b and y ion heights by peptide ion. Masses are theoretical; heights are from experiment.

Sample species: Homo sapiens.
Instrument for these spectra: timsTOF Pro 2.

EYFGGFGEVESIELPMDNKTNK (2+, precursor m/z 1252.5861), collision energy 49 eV
[719.368, 100](y6) [362.203, 68](y3) [1189.588, 66](y10) [1060.546, 58](y9) [1115.468, 58](b10)
[604.341, 26](y5)

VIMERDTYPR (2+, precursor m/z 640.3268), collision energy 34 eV
[213.160, 100](b2) [744.371, 87](b6) [536.283, 81](y4) [344.200, 58](b3) [272.172, 33](y2)
[651.310, 27](y5) [845.419, 26](b7) [629.344, 24](b5) [1008.482, 13](b8) [473.243, 12](b4)
[435.235, 11](y3)

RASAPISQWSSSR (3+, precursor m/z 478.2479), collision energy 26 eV
[629.812, 100](b12++) [596.352, 54](b6) [683.383, 54](b7) [436.215, 49](y4) [386.215, 48](b4)
[315.178, 30](b3) [811.442, 28](b8) [622.294, 12](y5)

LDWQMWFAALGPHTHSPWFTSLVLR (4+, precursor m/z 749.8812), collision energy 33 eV
[688.435, 100](y6) [543.256, 94](b4) [1227.631, 92](y21++) [387.271, 91](y3) [995.536, 89](y18++)
[1342.727, 70](y11) [1162.110, 67](y20++) [500.355, 58](y4) [790.920, 53](y13++) [415.198, 47](b3)
[1069.071, 45](y19++) [860.376, 39](b6) [1021.583, 39](y8) [1443.774, 34](y12) [587.388, 31](y5)
[674.297, 19](b5) [1118.636, 19](y9) [835.504, 17](y7) [867.957, 17](y15++) [960.018, 17](y17++)
[559.821, 16](y9++)

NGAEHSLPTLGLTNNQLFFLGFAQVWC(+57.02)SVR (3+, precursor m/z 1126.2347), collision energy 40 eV
[880.950, 100](b17++) [707.329, 78](y5) [709.326, 64](b7) [1084.560, 64](b20++) [1322.667, 63](y11)
[521.250, 61](y4) [1209.583, 61](y10) [934.456, 56](y7) [1113.071, 54](b21++) [865.448, 44](y14++)
[735.372, 43](y12++) [1028.018, 41](b19++) [1077.532, 39](b11) [1428.727, 36](b26++) [1519.750, 35](b15)
[954.484, 34](b18++) [1616.804, 34](y13) [274.187, 33](y2) [595.812, 32](b12++) [806.398, 28](y6)
[1222.124, 28](b23++) [361.219, 27](y3) [1286.153, 27](b24++) [1334.689, 27](y23++) [1391.231, 26](y24++)
[1005.493, 25](y8) [1190.616, 25](b12) [808.906, 23](y13++) [824.408, 22](b16++) [1020.511, 22](b10)
[1335.687, 22](b25++) [1469.736, 22](y12) [1508.742, 22](b27++) [1094.044, 21](y18++) [661.837, 14](y11++)
[1552.258, 13](b28++) [806.379, 12](b8) [596.242, 11](b6) [907.427, 11](b9) [986.499, 11](y16++)
[1152.562, 11](y9) [1186.605, 11](b22++) [1286.162, 11](y22++) [1603.316, 11](y28++) [1405.707, 10](b14)

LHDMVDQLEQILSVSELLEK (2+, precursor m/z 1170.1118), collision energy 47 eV
[1081.498, 100](b9) [389.239, 86](y3) [718.398, 86](y6) [1500.852, 78](y13) [839.372, 76](b7)
[251.150, 41](b2) [1322.641, 38](b11) [1017.583, 17](y9) [1435.725, 17](b12) [711.313, 16](b6)

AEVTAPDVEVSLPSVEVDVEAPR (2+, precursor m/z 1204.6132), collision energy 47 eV
[472.251, 100](y4) [914.458, 98](y8) [1100.558, 91](y10) [1310.695, 89](y12) [1197.611, 52](y11)
[1011.499, 50](b10) [272.172, 48](y2) [343.209, 41](y3) [912.431, 41](b9) [785.415, 39](y7)
[1211.615, 37](b12) [684.320, 26](b7) [783.388, 24](b8) [569.293, 20](b6) [1397.727, 20](y13)
[1496.796, 20](y14) [472.240, 19](b5) [686.347, 19](y6)

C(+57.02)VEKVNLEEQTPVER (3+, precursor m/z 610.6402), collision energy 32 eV
[308.660, 100](b5++) [729.389, 100](y6) [1214.601, 83](y10) [365.681, 82](b6++) [500.283, 79](y4)
[714.345, 62](b12++) [389.149, 53](b3) [730.355, 51](b6) [858.432, 49](y7) [665.819, 47](b11++)
[304.162, 32](y2) [403.230, 32](y3) [551.266, 31](b9++) [601.330, 31](y5) [616.312, 15](b5)
[972.482, 14](b8)

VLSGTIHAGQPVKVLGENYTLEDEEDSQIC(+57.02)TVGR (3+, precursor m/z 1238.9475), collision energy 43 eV
[705.371, 100](y6) [1211.634, 80](b23++) [920.462, 61](y8) [1376.161, 61](y24++) [592.287, 25](y5)
[571.345, 23](b6) [1408.601, 23](y12)

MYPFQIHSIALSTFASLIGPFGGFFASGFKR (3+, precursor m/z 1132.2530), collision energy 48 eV
[1308.192, 100](y25++) [665.373, 97](y6) [450.282, 84](y3) [687.851, 84](y13++) [1004.466, 79](b8)
[1016.531, 76](y9) [667.291, 75](b5) [744.393, 71](y14++) [610.814, 54](y11++) [917.434, 48](b7)
[1374.695, 48](y13) [780.375, 44](b6) [1188.587, 43](b10) [1428.763, 43](y27++) [818.913, 40](b14++)
[659.341, 36](y12++) [1317.674, 33](y12) [1487.779, 22](y14) [594.336, 17](y5) [651.339, 17](b11++)
[897.948, 17](b16++) [954.490, 17](b17++) [537.280, 16](y10++) [1139.605, 16](y22++) [1239.663, 16](y24++)

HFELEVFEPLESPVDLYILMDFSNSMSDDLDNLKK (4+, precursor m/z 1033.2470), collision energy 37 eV
[1031.483, 100](b8) [1337.143, 69](y23++) [1550.249, 65](y27++) [755.372, 64](b6) [423.240, 63](y7++)
[1445.180, 63](y25++) [986.953, 59](y17++) [617.362, 55](y5) [656.304, 54](b5) [451.724, 52](b7++)
[516.245, 47](b8++) [564.772, 46](b9++) [621.314, 43](b10++) [1043.495, 41](y18++) [902.441, 31](b7)
[328.656, 30](b5++) [1047.532, 29](y9) [285.135, 28](b2) [1457.695, 28](b12) [1022.999, 27](b17++)
[1288.617, 26](y22++) [1501.722, 26](y26++) [685.835, 23](b11++) [807.377, 21](y14++) [729.351, 11](b12++)
[1241.620, 11](b10) [1370.663, 11](b11) [502.335, 10](y4) [930.411, 10](y16++) [1380.659, 10](y24++)

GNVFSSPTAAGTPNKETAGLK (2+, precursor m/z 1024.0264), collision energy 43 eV
[1429.707, 100](b15) [1186.643, 95](y12) [932.447, 78](b10) [1455.780, 73](y15) [1115.605, 63](y11)
[592.273, 42](b6) [861.410, 17](b9)

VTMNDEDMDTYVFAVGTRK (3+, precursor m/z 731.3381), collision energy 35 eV
[461.283, 100](y4) [631.389, 98](y6) [930.925, 62](y16++) [571.322, 48](y10++) [560.352, 47](y5)
[816.390, 44](y14++) [996.445, 42](y17++) [1256.663, 42](y11) [873.904, 39](y15++) [316.198, 39](y6++)
[1046.969, 35](y18++) [561.234, 31](b5) [1040.589, 29](y9) [389.732, 28](y7++) [877.525, 24](y8)
[1051.371, 20](b9) [751.869, 20](y13++) [778.457, 20](y7) [1315.482, 19](b11) [303.214, 18](y2)
[805.303, 18](b7) [690.276, 17](b6) [1141.636, 16](y10) [1387.704, 11](y12) [694.356, 9](y12++)
[628.835, 8](y11++)

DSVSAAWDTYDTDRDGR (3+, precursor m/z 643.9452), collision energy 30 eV
[549.744, 100](y9++) [814.850, 82](y14++) [360.175, 58](y6++) [771.334, 44](y13++) [389.167, 40](b4)
[607.258, 32](y10++) [719.343, 28](y6) [700.297, 26](y11++) [735.816, 24](y12++)